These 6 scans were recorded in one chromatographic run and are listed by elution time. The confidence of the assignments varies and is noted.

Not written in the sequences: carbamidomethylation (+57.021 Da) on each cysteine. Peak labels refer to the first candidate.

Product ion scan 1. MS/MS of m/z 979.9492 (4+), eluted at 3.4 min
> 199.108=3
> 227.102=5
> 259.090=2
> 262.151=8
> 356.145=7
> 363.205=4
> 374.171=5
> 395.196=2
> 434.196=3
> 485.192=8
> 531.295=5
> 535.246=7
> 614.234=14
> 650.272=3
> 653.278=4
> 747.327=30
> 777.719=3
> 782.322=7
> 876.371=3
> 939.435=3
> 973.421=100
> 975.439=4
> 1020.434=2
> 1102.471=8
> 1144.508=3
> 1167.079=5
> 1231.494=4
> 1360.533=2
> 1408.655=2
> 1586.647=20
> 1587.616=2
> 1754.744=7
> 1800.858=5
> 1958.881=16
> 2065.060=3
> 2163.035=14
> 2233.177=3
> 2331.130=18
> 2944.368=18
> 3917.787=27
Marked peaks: internal TP = 199.11, internal PE = 227.10, y2 = 262.15, internal PEE = 356.15, internal PPPA = 363.21, y7++ = 374.17, internal PAPE = 395.20, y4 = 434.20, internal PEEE = 485.19, internal PPPAPA = 531.30, y5 = 535.25, internal PEEEE = 614.23, y6 = 650.27, internal PAPEEE = 653.28, y7 = 747.33, b23+++ = 777.72, y8 = 876.37, y9 = 973.42, p-H2O++++ = 975.44, b10 = 1020.43, y10 = 1102.47, y11 = 1231.49, y12 = 1360.53, y14 = 1586.65, y16 = 1754.74, b17 = 1800.86, p++ = 1958.88, b21-H3PO4 = 2065.06, b21 = 2163.04, b23-H3PO4 = 2233.18, b23 = 2331.13, b28 = 2944.37
Peptide: AAS(+79.97)PATSKPEPKPVEETPPPAPAPEEEEPEPDTGDSR
Certainty: 0.55
Other contenders: AASPATS(+79.97)KPEPKPVEETPPPAPAPEEEEPEPDTGDSR, probability 0.20; AASPAT(+79.97)SKPEPKPVEETPPPAPAPEEEEPEPDTGDSR, probability 0.10; AASPATSKPEPKPVEET(+79.97)PPPAPAPEEEEPEPDTGDSR, probability 0.05
The site of the modification is ambiguous.

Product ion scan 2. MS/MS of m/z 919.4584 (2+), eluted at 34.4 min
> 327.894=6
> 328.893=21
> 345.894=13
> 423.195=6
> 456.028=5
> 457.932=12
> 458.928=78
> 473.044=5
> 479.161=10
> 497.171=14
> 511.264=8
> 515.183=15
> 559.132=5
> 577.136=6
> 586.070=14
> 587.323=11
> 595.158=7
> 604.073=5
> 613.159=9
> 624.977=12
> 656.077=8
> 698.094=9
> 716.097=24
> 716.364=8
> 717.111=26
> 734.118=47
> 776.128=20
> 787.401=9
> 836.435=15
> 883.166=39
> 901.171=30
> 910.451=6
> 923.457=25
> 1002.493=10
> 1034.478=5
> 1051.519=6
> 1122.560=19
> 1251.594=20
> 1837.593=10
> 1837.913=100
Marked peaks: b5 = 587.32, b7 = 787.40, p-H2O++ = 910.45, y8 = 923.46, b9 = 1002.49, y9 = 1051.52, y11 = 1251.59, p = 1837.91
Peptide: M(+15.99)VVLQAEQSYLNEAAR
Certainty: 0.70
Other contenders: M(+15.99)VVLQEAQSYLNEAAR, probability 0.20
The peaks leave doubt about the order of one residue pair.

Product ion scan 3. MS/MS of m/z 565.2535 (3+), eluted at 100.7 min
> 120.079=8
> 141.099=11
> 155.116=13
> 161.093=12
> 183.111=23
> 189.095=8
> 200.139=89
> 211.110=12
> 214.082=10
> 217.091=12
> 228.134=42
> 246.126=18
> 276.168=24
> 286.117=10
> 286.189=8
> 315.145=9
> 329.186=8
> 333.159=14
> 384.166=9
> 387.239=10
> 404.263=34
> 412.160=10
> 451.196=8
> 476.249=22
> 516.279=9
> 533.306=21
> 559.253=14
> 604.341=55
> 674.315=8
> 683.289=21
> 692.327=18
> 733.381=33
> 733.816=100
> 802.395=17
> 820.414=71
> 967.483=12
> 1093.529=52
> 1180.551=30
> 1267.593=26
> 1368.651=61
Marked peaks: Imm-F = 120.08, a2 = 200.14, b2-NH3 = 211.11, b2 = 228.13, y2-NH3 = 286.19, b3 = 329.19, y3-NH3 = 387.24, y3 = 404.26, y4-NH3 = 516.28, y4 = 533.31, p-H2O+++ = 559.25, y5 = 604.34, y12++ = 683.29, y6 = 733.38, y13++ = 733.82, y7-H2O = 802.40, y7 = 820.41, y8 = 967.48, y10-H3PO4 = 1093.53, y11-H3PO4 = 1180.55, y12-H3PO4 = 1267.59, y13-H3PO4 = 1368.65
Peptide: NLTSSGS(+79.97)FSEAETRK
Certainty: 0.75
Other contenders: NLTSS(+79.97)GSFSEAETRK, probability 0.15; NLTS(+79.97)SGSFSEAETRK, probability 0.05
The site of the modification is ambiguous.

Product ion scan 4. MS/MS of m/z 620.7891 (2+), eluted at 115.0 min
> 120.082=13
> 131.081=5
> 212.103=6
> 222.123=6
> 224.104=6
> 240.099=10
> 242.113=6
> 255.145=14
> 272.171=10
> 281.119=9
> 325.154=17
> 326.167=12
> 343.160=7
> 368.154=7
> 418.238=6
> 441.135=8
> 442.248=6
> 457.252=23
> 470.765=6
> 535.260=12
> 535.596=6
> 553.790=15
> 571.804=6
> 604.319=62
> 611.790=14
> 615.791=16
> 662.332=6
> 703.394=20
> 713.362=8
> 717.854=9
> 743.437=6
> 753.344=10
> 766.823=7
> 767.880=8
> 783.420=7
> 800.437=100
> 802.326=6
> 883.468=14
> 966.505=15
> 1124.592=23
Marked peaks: Imm-F = 120.08, a2 = 131.08, b3-H2O = 242.11, y2-NH3 = 255.15, y2 = 272.17, b4-H3PO4 = 343.16, b4 = 441.14, y8-H3PO4++ = 442.25, y4 = 457.25, p-H3PO4++ = 571.80, y5 = 604.32, p-H2O++ = 611.79, y6 = 703.39, y7-NH3 = 783.42, y7 = 800.44, y8-H3PO4 = 883.47
Peptide: TGTT(+79.97)PVFGQPR
Certainty: 0.90
Other contenders: TGT(+79.97)TPVFGQPR, probability 0.05
The site of the modification is ambiguous.
Elemental formula: C51H82N15O19P; Precursor mass error: -1.0 ppm; Bond coverage: 5 of 10

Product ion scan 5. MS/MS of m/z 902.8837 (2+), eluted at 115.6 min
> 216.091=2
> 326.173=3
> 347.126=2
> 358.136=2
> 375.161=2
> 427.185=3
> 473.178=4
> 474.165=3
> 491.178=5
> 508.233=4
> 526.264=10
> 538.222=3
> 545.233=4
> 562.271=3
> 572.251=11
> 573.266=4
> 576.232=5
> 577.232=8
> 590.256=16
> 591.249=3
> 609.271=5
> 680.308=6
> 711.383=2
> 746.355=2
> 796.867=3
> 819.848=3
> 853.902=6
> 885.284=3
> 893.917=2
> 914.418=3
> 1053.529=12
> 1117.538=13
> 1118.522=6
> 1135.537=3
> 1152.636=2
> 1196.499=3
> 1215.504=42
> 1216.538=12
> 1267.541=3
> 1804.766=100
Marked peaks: b5-H2O = 473.18, b5-NH3 = 474.17, b6-CH4SO = 526.26, y4 = 538.22, b6-H2O = 572.25, b6 = 590.26, y5-H2O = 591.25, y5 = 609.27, y6 = 680.31, y14-H3PO4++ = 746.36, p-H3PO4++ = 853.90, b10-H3PO4 = 914.42, y11-H3PO4 = 1117.54, b12 = 1196.50, y11 = 1215.50, b13 = 1267.54, p = 1804.77
Peptide: SGAQM(+15.99)VPSAS(+79.97)IAASM(+15.99)ER
Certainty: 0.70
Other contenders: SGAQM(+15.99)VPS(+79.97)ASIAASM(+15.99)ER, probability 0.20
The site of the modification is ambiguous.

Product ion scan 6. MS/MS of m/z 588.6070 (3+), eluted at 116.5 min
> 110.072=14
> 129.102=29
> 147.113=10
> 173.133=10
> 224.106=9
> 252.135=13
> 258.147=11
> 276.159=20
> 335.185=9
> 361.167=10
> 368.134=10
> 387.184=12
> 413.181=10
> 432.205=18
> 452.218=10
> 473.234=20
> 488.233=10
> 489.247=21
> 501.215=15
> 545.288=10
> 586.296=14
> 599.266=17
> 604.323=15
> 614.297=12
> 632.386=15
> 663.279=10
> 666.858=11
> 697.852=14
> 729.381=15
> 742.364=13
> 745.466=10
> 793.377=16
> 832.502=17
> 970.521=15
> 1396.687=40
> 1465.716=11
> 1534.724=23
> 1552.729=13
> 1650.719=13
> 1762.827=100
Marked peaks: Imm-H = 110.07, y1-H2O = 129.10, y1 = 147.11, y2-H2O = 258.15, y2 = 276.16, y3-H2O = 387.18, y7-H2O++ = 452.22, y4-CH4SO = 488.23, y9++ = 586.30, internal PGAHLQ = 604.32, y6-CH4SO = 729.38, y13++ = 742.36, y6 = 793.38, y8-CH4SO = 970.52, y12 = 1396.69, y13-H2O = 1465.72, y14-H3PO4 = 1552.73, y14 = 1650.72
Peptide: LS(+79.97)SPGAHLQIQM(+15.99)EEK
Certainty: 0.55
Other contenders: LSS(+79.97)PGAHLQIQM(+15.99)EEK, probability 0.40
The site of the modification is ambiguous.

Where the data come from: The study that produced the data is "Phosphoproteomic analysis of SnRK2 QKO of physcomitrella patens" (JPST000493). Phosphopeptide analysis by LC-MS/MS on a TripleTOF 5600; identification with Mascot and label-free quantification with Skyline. Sample details: organism: Physcomitrella patens. The digestion used trypsin. The instrument was TripleTOF 5600.